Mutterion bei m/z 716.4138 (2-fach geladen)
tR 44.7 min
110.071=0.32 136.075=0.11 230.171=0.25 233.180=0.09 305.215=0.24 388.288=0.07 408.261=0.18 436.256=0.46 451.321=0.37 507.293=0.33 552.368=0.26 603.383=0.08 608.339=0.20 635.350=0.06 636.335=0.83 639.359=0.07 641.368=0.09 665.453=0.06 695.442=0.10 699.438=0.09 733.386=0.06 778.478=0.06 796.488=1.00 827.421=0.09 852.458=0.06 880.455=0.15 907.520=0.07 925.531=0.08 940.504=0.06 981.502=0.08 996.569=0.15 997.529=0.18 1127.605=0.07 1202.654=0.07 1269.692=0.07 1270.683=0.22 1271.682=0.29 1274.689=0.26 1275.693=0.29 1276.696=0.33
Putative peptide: (+304.21)-MAEPFTK(+304.21)
How sure: high, 99%
Modifications: a TMTpro tag on the N-terminus and a TMTpro tag on K7 | Chemical formula: C53[13C]14H108N10[15N]4O17S | Share of listed intensity explained: 59% | Bond coverage: 6 of 6 | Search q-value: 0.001 | Source protein: Exportin-5 (XPO5, Q9HAV4) | Measured neutral mass: 1430.813 Da | Residues whose order the peaks leave open: none
Assignments:
  451.321 y1 +K(+304.21)
  552.368 y2 +T
  699.438 y3 +F
  796.488 y4 +P
  925.531 y5 +E
  996.569 y6 +A
  436.256 b1 +(+304.21)-M
  507.293 b2 +A
  636.335 b3 +E
  733.386 b4 +P
  880.455 b5 +F
  981.502 b6 +T
  778.478 y4-18
  907.520 y5-18
  408.261 a1
  608.339 a3
  852.458 a5
  305.215 intact tag

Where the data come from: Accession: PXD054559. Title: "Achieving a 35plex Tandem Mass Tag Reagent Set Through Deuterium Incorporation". Sample organism: Homo sapiens. Experimental condition: material: cells. Digestion protease: trypsin. The data were collected using HCD fragmentation.